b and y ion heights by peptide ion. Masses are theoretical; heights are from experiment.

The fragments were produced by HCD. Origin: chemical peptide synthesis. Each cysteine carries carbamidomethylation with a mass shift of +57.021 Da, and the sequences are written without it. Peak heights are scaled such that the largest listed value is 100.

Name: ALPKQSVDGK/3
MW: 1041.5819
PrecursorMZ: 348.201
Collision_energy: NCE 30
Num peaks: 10
147.1128 17 y1
185.1284 31 b2
204.1343 100 y2
319.1612 41 y3
381.2112 23 y7^2
418.2296 13 y4
429.7376 52 y8^2
505.2617 33 y5
633.3203 47 y6
761.4152 38 y7

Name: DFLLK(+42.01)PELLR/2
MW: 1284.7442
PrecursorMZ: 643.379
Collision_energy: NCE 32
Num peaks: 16
175.1190 4 y1
263.1026 37 b2
288.2030 2 y2
314.1949 1 y5^2
376.1867 30 b3
399.2476 7 y6^2
401.2871 4 y3
455.7896 2 y7^2
489.2708 6 b4
512.3317 4 y8^2
530.3297 2 y4
627.3824 100 y5
659.3763 3 b5
797.4880 42 y6
910.5720 35 y7
1023.6561 9 y8

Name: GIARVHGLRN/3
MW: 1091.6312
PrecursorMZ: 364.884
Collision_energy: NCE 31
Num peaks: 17
171.1128 5 b2
199.6292 1 b4^2
289.1619 1 y2
298.6668 6 y5^2
317.6928 3 b6^2
346.2036 3 b7^2
348.2010 1 y6^2
398.2510 7 b4
402.2459 3 y3
426.2516 4 y7^2
459.2674 24 y4
461.7701 100 y8^2
497.3195 3 b5
518.3121 2 y9^2
596.3263 5 y5
634.3784 2 b6
695.3947 4 y6